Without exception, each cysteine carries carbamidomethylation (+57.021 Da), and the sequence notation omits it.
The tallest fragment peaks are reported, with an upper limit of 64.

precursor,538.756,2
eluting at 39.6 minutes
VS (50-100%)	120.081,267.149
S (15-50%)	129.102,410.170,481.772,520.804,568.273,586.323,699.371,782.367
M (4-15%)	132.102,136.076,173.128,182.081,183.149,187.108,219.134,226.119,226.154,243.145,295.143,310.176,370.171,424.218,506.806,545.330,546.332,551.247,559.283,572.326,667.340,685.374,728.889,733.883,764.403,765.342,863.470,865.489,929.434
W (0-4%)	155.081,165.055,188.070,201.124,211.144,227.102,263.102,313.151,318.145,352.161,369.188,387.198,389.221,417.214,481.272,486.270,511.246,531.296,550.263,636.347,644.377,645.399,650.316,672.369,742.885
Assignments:
182.081  y(1)
310.176  y(2)
424.218  y(3)
511.246  y(4)
568.273  y(5)
667.340  y(6)
782.367  y(7)
929.434  y(8)
295.143  b(2)
410.170  b(3)
550.263  y(5)-H2O
551.247  y(5)-NH3
650.316  y(6)-NH3
765.342  y(7)-NH3
267.149  a(2)
243.145  internal-NK
263.102  internal-FD
387.198  internal-GSNK
120.081  Imm-F
136.076  Imm-Y
ID: FFDVGSNKY - very strong
PTMs: none; Calculated mass: 1075.4975 Da; Intensity explained: 51%; Cleavages seen: 8 of 8; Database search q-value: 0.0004; Observed mass: 1075.497 Da

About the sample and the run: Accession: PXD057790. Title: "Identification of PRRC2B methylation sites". The sample analysed here came from Homo sapiens. Experimental condition: strain: HEK 293T; extract: chymotrypsin digest. Protein digestion was performed with chymotrypsin. Acquired on Q Exactive with HCD.